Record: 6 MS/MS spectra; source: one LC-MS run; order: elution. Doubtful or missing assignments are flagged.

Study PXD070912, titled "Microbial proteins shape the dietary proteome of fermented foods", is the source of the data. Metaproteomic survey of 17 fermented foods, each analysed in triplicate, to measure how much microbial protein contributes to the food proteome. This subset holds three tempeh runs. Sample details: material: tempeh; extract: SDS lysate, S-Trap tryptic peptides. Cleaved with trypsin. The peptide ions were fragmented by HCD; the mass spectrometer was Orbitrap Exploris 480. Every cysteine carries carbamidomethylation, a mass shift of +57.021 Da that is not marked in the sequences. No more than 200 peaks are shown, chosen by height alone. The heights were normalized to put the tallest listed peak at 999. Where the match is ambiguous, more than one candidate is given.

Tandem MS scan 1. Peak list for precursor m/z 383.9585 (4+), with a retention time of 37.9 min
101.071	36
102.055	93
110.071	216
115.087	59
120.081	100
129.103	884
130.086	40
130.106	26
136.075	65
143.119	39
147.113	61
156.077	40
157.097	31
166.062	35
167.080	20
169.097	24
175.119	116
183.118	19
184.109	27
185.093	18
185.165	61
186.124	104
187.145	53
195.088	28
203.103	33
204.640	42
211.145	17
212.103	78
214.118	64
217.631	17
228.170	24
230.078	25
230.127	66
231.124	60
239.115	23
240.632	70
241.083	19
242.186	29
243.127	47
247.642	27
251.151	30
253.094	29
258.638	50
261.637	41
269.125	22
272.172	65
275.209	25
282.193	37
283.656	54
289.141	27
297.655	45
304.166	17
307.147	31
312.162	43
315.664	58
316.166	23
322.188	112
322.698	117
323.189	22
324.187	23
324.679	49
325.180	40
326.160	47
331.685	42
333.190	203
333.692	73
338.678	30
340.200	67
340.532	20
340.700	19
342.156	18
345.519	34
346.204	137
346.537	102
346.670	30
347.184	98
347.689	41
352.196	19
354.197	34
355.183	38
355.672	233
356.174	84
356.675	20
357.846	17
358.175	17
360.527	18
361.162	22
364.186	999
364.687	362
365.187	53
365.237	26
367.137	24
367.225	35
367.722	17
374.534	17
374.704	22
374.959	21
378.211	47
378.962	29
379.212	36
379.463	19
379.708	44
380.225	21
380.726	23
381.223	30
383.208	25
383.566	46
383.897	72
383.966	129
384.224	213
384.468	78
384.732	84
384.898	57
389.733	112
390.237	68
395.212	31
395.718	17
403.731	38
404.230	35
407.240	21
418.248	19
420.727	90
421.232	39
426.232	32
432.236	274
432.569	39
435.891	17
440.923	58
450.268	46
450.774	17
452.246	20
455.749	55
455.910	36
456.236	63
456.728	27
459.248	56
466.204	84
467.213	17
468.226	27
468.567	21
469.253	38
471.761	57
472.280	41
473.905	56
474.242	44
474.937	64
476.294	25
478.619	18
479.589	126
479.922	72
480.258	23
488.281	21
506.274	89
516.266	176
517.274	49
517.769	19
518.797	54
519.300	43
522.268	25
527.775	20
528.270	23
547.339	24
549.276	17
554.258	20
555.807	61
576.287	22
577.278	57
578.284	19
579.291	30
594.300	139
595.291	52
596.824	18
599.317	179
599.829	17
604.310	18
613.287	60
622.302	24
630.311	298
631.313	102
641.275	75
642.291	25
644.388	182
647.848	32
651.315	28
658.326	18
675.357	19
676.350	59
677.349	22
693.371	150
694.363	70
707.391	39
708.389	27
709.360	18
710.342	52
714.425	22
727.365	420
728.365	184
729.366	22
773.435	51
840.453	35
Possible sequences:
#1 VKHN(deam)NVIPNGHFR: 75%
#2 VKHNN(deam)VIPNGHFR: 15%
The peaks do not settle the modification site.
Measured neutral mass: 1531.805 Da
Fragment assignments (first sequence): 110.071 Imm-H, 120.081 Imm-F, 175.119 y1, 183.118 b3++, 184.109 int PN-CO, 186.124 int NV-CO, 195.088 int GH, 211.145 b2-NH3, 212.103 int PN, 214.118 int NV, 228.170 b2, 230.078 int N(deam)N, 230.127 y3++, 240.632 b4++, 243.127 y6+++, 253.094 int HN(deam), 258.638 y4++, 269.125 int PNG, 289.141 b5-NH3++, 297.655 b5++, 307.147 y5-NH3++, 322.188 y2, 323.189 y2 13C, 338.678 b6-NH3++, 342.156 int GHF, 347.184 b6++, 347.689 b6++ 13C, 355.672 y6-NH3++, 356.174 y6-NH3++ 13C, 356.675 y6-NH3++ 13C2, 364.186 y6++, 364.687 y6++ 13C, 365.187 y6++ 13C2, 367.137 int HN(deam)N, 395.212 b7-NH3++, 403.731 b7++, 404.230 b7++ 13C, 420.727 y7++, 421.232 y7++ 13C, 435.891 y11+++, 459.248 y3, 466.204 int HN(deam)NV, 516.266 y4, 517.274 y4 13C, 576.287 b5-H2O, 577.278 b5-NH3, 578.284 b5-NH3 13C, 594.300 b5, 613.287 y5-NH3, 630.311 y5, 631.313 y5 13C, 675.357 b6-H2O, 676.350 b6-NH3, 677.349 b6-NH3 13C, 693.371 b6, 710.342 y6-NH3, 727.365 y6, 728.365 y6 13C, 729.366 y6 13C2, 840.453 y7

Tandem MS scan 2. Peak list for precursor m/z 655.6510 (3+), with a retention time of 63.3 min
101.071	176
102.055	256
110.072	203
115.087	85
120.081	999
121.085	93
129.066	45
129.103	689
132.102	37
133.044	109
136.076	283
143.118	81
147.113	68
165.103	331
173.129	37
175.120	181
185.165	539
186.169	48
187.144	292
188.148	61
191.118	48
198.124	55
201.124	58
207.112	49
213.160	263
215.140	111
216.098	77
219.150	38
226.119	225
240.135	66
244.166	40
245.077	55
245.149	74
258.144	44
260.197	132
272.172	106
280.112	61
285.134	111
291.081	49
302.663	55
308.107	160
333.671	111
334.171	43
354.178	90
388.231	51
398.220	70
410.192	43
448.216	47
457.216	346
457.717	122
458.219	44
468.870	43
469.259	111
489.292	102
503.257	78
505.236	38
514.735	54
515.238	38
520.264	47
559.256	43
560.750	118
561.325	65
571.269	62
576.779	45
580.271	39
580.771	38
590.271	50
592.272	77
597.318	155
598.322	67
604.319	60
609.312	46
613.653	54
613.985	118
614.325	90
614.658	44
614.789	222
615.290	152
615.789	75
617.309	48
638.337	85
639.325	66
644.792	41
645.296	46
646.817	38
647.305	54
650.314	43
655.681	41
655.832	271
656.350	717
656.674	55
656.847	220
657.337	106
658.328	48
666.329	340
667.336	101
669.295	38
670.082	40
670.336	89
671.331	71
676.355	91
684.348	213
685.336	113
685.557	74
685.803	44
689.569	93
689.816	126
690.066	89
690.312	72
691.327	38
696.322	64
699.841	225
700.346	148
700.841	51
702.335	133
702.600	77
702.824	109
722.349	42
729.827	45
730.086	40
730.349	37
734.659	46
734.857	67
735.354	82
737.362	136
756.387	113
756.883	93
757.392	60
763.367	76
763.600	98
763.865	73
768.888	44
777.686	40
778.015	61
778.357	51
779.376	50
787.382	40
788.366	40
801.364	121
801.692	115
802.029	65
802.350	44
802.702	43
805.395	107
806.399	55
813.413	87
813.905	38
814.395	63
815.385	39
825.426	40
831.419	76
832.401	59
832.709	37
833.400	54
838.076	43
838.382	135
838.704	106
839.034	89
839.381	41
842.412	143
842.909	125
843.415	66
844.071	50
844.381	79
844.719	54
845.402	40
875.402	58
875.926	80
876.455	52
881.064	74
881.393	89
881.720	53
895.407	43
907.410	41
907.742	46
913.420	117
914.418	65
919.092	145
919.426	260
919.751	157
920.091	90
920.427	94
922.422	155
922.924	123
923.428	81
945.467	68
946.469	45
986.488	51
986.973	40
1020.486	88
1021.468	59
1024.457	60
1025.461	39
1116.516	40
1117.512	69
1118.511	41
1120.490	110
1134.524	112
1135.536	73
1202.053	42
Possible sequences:
#1 HFLAQSFNTNEDTAEKL: 99%
PTMs: none
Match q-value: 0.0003
Measured neutral mass: 1963.931 Da
Fragment assignments: 101.071 Imm-Q, 102.055 Imm-E, 110.072 Imm-H, 120.081 Imm-F, 121.085 Imm-F 13C, 132.102 y1, 260.197 y2, 285.134 b2, 333.671 b6-H2O++, 334.171 b6-H2O++ 13C, 398.220 b3, 469.259 b4, 559.256 y10-NH3++, 561.325 y5, 597.318 b5, 598.322 b5 13C, 645.296 b11++, 656.350 a6, 666.329 b6-H2O, 667.336 b6-H2O 13C, 676.355 y6, 684.348 b6, 702.824 b12++, 787.382 y7-H2O, 788.366 y7-NH3, 805.395 y7, 806.399 y7 13C, 813.413 b7-H2O, 814.395 b7-NH3, 831.419 b7, 832.401 y15-NH3++, 844.381 b15-H2O++, 945.467 b8, 946.469 b8 13C, 1020.486 y9, 1116.516 y10-H2O, 1117.512 y10-NH3, 1118.511 y10-NH3 13C, 1134.524 y10, 1135.536 y10 13C

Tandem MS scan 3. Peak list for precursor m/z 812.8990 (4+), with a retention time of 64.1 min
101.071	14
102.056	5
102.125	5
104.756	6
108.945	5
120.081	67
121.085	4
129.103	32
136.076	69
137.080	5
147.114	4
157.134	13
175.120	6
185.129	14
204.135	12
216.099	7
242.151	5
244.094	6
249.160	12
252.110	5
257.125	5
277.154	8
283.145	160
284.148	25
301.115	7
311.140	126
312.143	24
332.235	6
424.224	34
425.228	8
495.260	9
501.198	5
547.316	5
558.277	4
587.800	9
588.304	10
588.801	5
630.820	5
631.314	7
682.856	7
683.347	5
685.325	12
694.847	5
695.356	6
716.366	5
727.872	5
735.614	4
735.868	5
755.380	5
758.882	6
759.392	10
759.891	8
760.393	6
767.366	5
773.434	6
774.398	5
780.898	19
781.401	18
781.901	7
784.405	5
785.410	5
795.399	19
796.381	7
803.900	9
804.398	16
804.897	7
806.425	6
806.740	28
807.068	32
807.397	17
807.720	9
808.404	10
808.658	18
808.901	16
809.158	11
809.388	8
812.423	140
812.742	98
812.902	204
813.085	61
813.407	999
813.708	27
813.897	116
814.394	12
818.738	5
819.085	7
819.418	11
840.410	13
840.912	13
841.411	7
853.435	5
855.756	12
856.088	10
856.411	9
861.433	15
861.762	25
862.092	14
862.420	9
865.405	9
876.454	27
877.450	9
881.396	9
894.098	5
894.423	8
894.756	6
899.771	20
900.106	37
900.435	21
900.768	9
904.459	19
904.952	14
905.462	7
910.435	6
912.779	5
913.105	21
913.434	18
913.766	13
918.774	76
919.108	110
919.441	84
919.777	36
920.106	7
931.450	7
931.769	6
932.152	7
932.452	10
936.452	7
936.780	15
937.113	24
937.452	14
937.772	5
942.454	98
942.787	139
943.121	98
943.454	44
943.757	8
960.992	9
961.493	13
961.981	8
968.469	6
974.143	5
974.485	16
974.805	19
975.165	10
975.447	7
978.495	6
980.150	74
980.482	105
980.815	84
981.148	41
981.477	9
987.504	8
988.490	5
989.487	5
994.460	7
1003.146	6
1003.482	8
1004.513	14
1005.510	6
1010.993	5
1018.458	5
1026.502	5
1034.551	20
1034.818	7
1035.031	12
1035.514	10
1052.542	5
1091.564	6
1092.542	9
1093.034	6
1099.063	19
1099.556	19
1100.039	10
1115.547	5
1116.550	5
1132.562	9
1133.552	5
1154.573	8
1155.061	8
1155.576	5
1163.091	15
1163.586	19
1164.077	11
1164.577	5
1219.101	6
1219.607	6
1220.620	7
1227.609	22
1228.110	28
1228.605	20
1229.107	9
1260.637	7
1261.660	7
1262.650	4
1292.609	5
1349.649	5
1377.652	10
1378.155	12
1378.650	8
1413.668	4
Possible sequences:
#1 FYLAGN(deam)QEQEFLKYQQQQQGGSQSQKGK: 55%
#2 FYLAGNQEQEFLKYQQQQQGGSQSQKGK as its M+1 isotope: 25%
#3 FYLAGNQ(deam)EQEFLKYQQQQQGGSQSQKGK: 15%
Measured neutral mass: 3247.567 Da
Fragment assignments (first sequence): 101.071 Imm-Q, 102.056 Imm-E, 120.081 Imm-F, 121.085 Imm-F 13C, 129.103 y1-H2O, 136.076 Imm-Y, 137.080 Imm-Y 13C, 147.114 y1, 157.134 int LA-CO, 185.129 int LA, 204.135 y2, 216.099 int SQ, 242.151 int LAG, 244.094 int N(deam)Q, 249.160 int YL-CO, 257.125 int QQ, 277.154 int YL, 283.145 a2, 284.148 a2 13C, 301.115 int GN(deam)Q, 311.140 b2, 312.143 b2 13C, 332.235 y3, 424.224 b3, 425.228 b3 13C, 495.260 b4, 501.198 int N(deam)QEQ, 547.316 y5, 558.277 y11-NH3++, 630.820 y12++, 694.847 y13++, 758.882 y14++, 812.902 precursor++++, 818.738 y21+++, 840.410 y15++, 840.912 y15++ 13C, 841.411 y15++ 13C2, 861.433 y22+++, 861.762 y22+++ 13C, 862.092 y22+++ 13C2, 862.420 y22+++ 13C3, 876.454 y9, 877.450 y9 13C, 899.771 y23+++, 900.106 y23+++ 13C, 900.435 y23+++ 13C2, 900.768 y23+++ 13C3, 904.459 y16++, 918.774 y24+++, 919.108 y24+++ 13C, 919.441 y24+++ 13C2, 919.777 y24+++ 13C3, 942.454 y25+++, 942.787 y25+++ 13C, 943.121 y25+++ 13C2, 943.454 y25+++ 13C3, 960.992 y17++, 961.493 y17++ 13C, 980.150 y26+++, 980.482 y26+++ 13C, 980.815 y26+++ 13C2, 981.148 y26+++ 13C3, 1004.513 y10, 1005.510 y10 13C, 1034.551 y18++, 1034.818 b27+++, 1099.063 y19++, 1099.556 y19++ 13C, 1115.547 y11-NH3, 1116.550 y11-NH3 13C, 1132.562 y11, 1154.573 y20-NH3++, 1163.091 y20++, 1163.586 y20++ 13C, 1164.077 y20++ 13C2, 1164.577 y20++ 13C3, 1219.101 y21-NH3++, 1219.607 y21-NH3++ 13C, 1227.609 y21++, 1228.110 y21++ 13C, 1228.605 y21++ 13C2, 1229.107 y21++ 13C3, 1260.637 y12, 1377.652 y24++, 1378.155 y24++ 13C, 1378.650 y24++ 13C2

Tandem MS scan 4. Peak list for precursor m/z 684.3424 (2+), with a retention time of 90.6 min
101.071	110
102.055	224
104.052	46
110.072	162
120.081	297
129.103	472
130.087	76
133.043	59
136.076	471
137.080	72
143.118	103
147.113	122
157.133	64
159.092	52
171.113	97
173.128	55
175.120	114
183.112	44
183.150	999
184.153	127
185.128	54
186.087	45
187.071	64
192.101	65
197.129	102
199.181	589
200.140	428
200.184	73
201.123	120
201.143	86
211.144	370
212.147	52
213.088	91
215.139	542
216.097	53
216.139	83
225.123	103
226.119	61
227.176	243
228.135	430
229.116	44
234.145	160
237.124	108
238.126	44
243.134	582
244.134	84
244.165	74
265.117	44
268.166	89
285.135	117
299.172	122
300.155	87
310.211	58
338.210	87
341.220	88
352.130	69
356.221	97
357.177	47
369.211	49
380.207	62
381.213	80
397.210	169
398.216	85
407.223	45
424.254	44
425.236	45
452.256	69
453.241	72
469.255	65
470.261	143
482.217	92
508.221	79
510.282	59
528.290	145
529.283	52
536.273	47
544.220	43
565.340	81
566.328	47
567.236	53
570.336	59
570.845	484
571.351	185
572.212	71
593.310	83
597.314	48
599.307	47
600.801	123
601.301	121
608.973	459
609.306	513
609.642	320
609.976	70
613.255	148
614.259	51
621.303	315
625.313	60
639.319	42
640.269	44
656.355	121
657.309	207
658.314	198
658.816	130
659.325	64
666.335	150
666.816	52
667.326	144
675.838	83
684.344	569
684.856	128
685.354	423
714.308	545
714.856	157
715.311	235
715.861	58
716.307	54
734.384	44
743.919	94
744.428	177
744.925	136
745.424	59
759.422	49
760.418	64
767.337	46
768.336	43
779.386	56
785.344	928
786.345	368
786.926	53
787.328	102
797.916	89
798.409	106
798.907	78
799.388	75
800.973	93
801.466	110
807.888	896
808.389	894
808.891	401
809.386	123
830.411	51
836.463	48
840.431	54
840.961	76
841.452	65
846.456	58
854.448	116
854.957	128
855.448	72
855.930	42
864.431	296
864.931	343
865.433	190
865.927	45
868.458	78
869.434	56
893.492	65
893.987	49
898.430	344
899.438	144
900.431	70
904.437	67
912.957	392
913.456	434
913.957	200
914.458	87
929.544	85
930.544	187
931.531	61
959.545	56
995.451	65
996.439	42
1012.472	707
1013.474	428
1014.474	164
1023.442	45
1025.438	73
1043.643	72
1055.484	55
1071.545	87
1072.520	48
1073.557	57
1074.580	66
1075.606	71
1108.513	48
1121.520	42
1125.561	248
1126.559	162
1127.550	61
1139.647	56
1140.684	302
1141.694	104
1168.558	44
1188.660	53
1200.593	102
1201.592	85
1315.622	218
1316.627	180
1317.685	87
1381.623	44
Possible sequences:
#1 ELINLATMCRF: 99%
PTMs: only the fixed ones
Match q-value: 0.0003
Measured neutral mass: 1366.670 Da
Fragment assignments: 102.055 a1, 104.052 Imm-M, 120.081 Imm-F, 133.043 Imm-C(cam), 215.139 a2, 225.123 b2-H2O, 243.134 b2, 299.172 int NLA, 338.210 b3-H2O, 341.220 int LIN, 356.221 b3, 452.256 b4-H2O, 453.241 b4-NH3, 470.261 b4, 482.217 y3, 565.340 b5-H2O, 613.255 y4, 614.259 y4 13C, 675.838 precursor-NH3++, 684.344 precursor++, 714.308 y5, 715.311 y5 13C, 767.337 y6-H2O, 768.336 y6-H2O 13C, 785.344 y6, 786.345 y6 13C, 868.458 b8-H2O, 898.430 y7, 899.438 y7 13C, 995.451 y8-NH3, 1012.472 y8, 1013.474 y8 13C, 1014.474 y8 13C2, 1125.561 y9, 1126.559 y9 13C

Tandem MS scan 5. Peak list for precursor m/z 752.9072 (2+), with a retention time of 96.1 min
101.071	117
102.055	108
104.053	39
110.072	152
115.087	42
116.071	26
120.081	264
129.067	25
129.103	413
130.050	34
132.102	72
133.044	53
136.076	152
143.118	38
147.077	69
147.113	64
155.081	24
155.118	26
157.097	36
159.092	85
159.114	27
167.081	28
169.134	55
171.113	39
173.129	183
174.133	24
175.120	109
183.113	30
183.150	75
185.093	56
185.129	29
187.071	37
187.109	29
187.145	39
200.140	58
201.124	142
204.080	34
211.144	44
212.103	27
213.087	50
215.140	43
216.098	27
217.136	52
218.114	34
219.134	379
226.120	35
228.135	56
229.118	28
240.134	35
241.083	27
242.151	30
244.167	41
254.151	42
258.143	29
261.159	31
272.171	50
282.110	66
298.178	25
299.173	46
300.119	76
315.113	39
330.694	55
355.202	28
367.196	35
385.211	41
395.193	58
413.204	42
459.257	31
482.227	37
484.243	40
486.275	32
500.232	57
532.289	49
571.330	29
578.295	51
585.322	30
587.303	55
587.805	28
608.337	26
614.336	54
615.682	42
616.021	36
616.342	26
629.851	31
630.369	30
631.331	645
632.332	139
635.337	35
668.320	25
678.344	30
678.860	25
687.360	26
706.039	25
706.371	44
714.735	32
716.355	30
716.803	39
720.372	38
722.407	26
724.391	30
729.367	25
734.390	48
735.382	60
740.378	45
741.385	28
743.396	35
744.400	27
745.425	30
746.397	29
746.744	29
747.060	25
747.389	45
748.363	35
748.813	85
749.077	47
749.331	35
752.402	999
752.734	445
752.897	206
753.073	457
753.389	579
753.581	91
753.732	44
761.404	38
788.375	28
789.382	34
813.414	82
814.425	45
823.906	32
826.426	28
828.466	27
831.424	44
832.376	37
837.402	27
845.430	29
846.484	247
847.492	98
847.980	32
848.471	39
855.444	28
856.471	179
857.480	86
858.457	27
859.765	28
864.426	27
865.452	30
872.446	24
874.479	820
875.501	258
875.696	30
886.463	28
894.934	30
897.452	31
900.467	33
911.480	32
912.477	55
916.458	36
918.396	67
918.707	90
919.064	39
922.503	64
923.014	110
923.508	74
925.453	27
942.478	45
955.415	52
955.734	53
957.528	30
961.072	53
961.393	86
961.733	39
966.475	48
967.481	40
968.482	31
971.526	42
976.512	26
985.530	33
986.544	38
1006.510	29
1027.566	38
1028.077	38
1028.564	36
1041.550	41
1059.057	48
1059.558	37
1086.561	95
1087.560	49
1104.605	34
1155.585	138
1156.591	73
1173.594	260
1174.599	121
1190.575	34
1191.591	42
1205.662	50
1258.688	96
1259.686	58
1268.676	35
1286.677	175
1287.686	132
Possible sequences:
#1 EGLTFRGIPN(deam)SISI: 98%
PTMs: deamidation on N10
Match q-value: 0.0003
Measured neutral mass: 1503.800 Da
Fragment assignments: 102.055 a1, 120.081 Imm-F, 132.102 y1, 143.118 int GL-CO, 171.113 int GL, 183.150 int IP-CO, 185.093 int PN(deam)-CO, 187.071 b2, 187.145 int LT-CO, 201.124 y2-H2O, 211.144 int IP, 213.087 int PN(deam), 215.140 int LT, 219.134 y2, 282.110 int PN(deam)S-H2O, 300.119 int PN(deam)S, 413.204 int IPN(deam)S, 486.275 b9++, 500.232 int PN(deam)SIS, 578.295 b11-H2O++, 587.303 b11++, 587.805 b11++ 13C, 631.331 y6, 632.332 y6 13C, 635.337 b12-NH3++, 678.344 b13-H2O++, 687.360 b13++, 743.396 b7-H2O, 744.400 b7-H2O 13C, 761.404 b7, 846.484 a8, 847.492 a8 13C, 856.471 b8-H2O, 857.480 b8-H2O 13C, 874.479 b8, 957.528 y9, 971.526 b9, 1086.561 b10, 1087.560 b10 13C, 1104.605 y10, 1155.585 b11-H2O, 1156.591 b11-H2O 13C, 1173.594 b11, 1174.599 b11 13C, 1205.662 y11, 1258.688 a12, 1259.686 a12 13C, 1268.676 b12-H2O, 1286.677 b12, 1287.686 b12 13C

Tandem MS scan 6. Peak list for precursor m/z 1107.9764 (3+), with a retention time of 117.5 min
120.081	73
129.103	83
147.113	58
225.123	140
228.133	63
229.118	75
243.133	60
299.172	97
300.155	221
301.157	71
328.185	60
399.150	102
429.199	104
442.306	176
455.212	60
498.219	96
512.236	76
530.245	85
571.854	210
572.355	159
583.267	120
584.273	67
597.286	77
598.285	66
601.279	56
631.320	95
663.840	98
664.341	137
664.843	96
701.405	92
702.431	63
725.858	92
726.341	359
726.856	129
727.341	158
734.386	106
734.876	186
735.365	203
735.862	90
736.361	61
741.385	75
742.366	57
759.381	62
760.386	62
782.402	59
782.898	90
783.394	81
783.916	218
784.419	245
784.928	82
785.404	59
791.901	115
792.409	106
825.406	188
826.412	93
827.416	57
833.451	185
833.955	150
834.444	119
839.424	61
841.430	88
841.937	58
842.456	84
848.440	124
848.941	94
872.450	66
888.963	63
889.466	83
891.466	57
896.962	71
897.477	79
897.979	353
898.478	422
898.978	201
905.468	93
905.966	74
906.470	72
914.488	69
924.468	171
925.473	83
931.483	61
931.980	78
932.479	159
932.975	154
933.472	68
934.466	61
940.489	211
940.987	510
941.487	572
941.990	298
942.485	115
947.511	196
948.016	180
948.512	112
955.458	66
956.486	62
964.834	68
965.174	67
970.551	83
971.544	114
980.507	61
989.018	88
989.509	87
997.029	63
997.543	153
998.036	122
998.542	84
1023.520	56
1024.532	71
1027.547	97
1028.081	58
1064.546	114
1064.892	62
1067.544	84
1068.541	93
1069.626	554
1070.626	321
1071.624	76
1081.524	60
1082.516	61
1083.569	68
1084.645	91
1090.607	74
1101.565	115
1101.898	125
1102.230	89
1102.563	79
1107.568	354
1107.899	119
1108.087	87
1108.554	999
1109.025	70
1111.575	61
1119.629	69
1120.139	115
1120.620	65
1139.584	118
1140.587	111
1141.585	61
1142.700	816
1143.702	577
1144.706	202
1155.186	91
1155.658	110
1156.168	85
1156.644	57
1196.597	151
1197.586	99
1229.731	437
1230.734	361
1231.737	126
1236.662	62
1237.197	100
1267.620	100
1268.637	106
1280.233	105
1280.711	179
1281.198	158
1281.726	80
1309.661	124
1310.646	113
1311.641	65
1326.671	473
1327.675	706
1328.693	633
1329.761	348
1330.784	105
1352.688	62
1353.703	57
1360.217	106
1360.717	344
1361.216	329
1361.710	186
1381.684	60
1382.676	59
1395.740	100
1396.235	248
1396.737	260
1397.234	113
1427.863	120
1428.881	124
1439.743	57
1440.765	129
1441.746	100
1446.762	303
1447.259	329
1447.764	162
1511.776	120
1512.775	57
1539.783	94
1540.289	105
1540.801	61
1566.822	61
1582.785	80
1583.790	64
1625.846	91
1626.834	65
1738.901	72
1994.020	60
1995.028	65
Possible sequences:
#1 IVTTLNEAKVPGEDVVEVVVSPPFVFLPVVK as its M+1 isotope: 90%
PTMs: none
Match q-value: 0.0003
Measured neutral mass: 3320.907 Da (M+1 peak)
Fragment assignments: 120.081 Imm-F, 129.103 y1-H2O, 147.113 y1, 328.185 int VVE, 399.150 int PGED, 442.306 y4, 498.219 int PGEDV, 571.854 y10++, 572.355 y10++ 13C, 597.286 int PGEDVV, 598.285 int PGEDVV 13C, 701.405 int PPFVFL, 734.386 b14++, 783.916 b15++, 784.419 b15++ 13C, 833.451 b16++, 833.955 b16++ 13C, 842.456 b8, 888.963 b17-H2O++, 889.466 b17-NH3++, 897.979 b17++, 898.478 b17++ 13C, 898.978 b17++ 13C2, 947.511 b18++, 948.016 b18++ 13C, 948.512 b18++ 13C2, 970.551 b9, 997.029 b19++, 1069.626 b10, 1070.626 b10 13C, 1071.624 b10 13C2, 1142.700 y10, 1143.702 y10 13C, 1144.706 y10 13C2, 1229.731 y11, 1230.734 y11 13C, 1231.737 y11 13C2, 1427.863 y13, 1566.822 b15